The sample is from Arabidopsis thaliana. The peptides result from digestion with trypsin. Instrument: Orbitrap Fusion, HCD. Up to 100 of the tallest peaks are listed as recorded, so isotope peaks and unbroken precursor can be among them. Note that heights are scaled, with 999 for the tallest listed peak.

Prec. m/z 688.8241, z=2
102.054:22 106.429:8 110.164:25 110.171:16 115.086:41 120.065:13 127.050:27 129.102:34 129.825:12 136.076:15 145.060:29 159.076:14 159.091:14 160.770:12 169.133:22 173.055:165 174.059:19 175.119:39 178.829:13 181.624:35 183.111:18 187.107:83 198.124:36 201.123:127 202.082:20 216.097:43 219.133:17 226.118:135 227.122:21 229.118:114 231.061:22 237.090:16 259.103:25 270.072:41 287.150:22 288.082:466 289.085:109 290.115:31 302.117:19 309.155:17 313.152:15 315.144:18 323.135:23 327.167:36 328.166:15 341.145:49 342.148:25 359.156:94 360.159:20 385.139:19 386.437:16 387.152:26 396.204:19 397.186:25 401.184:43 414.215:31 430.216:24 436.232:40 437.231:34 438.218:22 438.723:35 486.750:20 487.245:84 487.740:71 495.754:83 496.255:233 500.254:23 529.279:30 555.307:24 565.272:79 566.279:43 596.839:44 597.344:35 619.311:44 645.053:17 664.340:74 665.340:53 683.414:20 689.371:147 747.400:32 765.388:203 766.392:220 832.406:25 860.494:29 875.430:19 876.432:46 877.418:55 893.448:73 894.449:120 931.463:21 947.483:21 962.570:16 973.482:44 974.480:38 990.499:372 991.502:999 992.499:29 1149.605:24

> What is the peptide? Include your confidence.
* GDDVPQTVENFR 99%

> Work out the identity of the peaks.
102.054: Imm-E | 145.060: a2 | 173.055: b2 | 174.059: b2 13C | 175.119: y1 | 270.072: b3-H2O | 288.082: b3 | 289.085: b3 13C | 309.155: internal PQT-H2O | 327.167: internal PQT | 359.156: a4 | 360.159: a4 13C | 387.152: b4 | 436.232: y3 | 438.218: y7-H2O^2+ | 486.750: y8-H2O^2+ | 487.245: y8-NH3^2+ | 495.754: y8^2+ | 565.272: y4 | 566.279: y4 13C | 664.340: y5 | 665.340: y5 13C | 765.388: y6 | 875.430: y7-H2O | 893.448: y7 | 973.482: y8-NH3 | 974.480: y8-NH3 13C | 990.499: y8

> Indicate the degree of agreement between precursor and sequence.
theoretical_mz=688.8257; error=-2.3 ppm.

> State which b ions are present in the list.
b2, b3 and b4.

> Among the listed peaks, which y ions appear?
y1, y3, y4, y5, y6, y7 and y8.